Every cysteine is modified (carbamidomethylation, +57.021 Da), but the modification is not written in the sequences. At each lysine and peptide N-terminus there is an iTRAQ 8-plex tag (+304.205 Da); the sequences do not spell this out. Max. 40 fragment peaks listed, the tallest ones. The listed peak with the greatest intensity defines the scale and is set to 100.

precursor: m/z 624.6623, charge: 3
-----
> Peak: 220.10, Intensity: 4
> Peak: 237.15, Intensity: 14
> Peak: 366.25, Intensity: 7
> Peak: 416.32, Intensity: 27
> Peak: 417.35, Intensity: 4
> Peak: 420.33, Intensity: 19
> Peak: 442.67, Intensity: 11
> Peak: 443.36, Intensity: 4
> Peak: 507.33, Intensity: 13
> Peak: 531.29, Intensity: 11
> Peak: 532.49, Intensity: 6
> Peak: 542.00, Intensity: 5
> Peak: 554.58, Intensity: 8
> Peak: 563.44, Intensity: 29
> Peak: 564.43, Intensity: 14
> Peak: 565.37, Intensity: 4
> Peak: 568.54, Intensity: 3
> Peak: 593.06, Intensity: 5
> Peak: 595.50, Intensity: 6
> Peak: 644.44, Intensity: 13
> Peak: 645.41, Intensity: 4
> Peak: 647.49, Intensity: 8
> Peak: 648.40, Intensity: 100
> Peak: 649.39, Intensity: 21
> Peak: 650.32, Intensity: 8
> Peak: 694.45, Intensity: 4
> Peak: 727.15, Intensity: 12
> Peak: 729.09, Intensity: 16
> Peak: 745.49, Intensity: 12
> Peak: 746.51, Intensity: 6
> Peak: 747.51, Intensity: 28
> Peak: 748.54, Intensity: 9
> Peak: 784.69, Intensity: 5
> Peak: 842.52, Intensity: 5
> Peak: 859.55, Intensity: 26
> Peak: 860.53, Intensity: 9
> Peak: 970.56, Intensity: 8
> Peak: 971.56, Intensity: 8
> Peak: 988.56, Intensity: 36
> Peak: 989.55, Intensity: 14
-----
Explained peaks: 416.32 (y4), 531.29 (y5 +D), 644.44 (y6 +I), 745.49 (y7 +T), 859.55 (y8 +N), 988.56 (y9 +E), 563.44 (y10^2 +H), 727.15 (y13^2 +LDV), 420.33 (b1 +D), 648.40 (b3 +LD), 747.51 (b4 +V), 442.67 (b5^2 +H), 507.33 (b6^2 +E), 729.09 (b10^2), 842.52 (y8-NH3), 970.56 (y9-H2O), 971.56 (y9-NH3), 554.58 (y10-H2O^2), 417.35 (y4+i), 645.41 (y6+i), 649.39 (b3+i), 746.51 (y7+i), 748.54 (b4+i), 860.53 (y8+i), 989.55 (y9+i)
Match: DLDVHENTIDGLAR
Confidence: 0.99
Modifications: only the fixed ones
Molecular formula: C72[13C]7H130N23[15N]O28
Explained intensity: 82%
Protein match: Kunitz-type protease inhibitor 2 (Spint2, Q6P796)
Position in protein: 31-44
Neutral mass: 1870.965 Da

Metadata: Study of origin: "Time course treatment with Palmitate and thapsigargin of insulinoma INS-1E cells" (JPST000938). The sample under study is from Rattus rattus. The peptides result from digestion with trypsin. MS/MS on LTQ Orbitrap Velos, fragmentation by CID. The fragment scans are low resolution (about ±0.5 m/z).